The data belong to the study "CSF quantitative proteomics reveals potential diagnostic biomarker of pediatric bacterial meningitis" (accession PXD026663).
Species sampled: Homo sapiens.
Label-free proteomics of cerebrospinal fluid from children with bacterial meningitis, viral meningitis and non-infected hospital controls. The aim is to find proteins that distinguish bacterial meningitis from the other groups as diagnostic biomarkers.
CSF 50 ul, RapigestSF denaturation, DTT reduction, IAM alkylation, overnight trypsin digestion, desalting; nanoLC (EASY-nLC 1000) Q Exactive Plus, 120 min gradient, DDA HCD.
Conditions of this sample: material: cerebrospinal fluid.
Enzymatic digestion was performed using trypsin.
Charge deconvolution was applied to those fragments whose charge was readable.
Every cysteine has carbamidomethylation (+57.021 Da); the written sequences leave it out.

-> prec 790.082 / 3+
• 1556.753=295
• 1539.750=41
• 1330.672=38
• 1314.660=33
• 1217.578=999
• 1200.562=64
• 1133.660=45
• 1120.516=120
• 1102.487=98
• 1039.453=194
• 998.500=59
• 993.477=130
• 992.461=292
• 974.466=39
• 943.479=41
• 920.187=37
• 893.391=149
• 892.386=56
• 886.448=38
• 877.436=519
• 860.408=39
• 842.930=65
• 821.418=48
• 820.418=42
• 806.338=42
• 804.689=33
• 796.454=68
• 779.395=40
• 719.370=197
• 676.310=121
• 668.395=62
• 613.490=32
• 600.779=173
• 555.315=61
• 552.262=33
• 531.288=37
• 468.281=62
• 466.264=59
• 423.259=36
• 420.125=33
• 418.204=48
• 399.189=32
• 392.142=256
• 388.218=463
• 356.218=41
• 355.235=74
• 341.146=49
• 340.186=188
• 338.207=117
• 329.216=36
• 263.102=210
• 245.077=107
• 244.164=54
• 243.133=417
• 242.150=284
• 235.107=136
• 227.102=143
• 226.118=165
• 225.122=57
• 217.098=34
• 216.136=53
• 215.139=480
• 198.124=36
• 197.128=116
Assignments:
198.124: internal PQ-CO
215.139: a2
216.136: internal SK
225.122: b2-H2O
226.118: internal PQ
227.102: internal PE
242.150: internal LQ
243.133: b2
245.077: y2-NH3
329.216: internal LSK
338.207: b3-H2O
340.186: internal PEL
341.146: internal PQD
355.235: internal LLQ
356.218: b3
418.204: y3
466.264: b4-H2O
468.281: internal KPEL
531.288: y4
600.779: y11-NH3^2
719.370: y6
820.418: y7
842.930: y15^2
860.408: y8-NH3
877.436: y8
886.448: y16^2
992.461: y9
998.500: y18-NH3^2
1120.516: y10
1133.660: b10-H2O
1200.562: y11-NH3
1217.578: y11
1330.672: y12
1556.753: y14
Likeliest peptide: ELLQLSKPELPQDGTSTLREN
Match probability: 99%
Modified residues: none
Molecular formula: C101H170N28O37
Theoretical neutral mass: 2367.2282 Da
Cleavages seen: 14 of 20
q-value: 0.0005
From protein: Proenkephalin-A (PENK, P01210)
Protein positions: 67-87
Protein's organism: Homo sapiens
Neutral mass: 2367.224 Da
Peptide ends: one end was not made by the enzyme
Residues whose order the peaks leave open: E1-L2, Q4-L5, P8-E9, S16-T17, R19-N21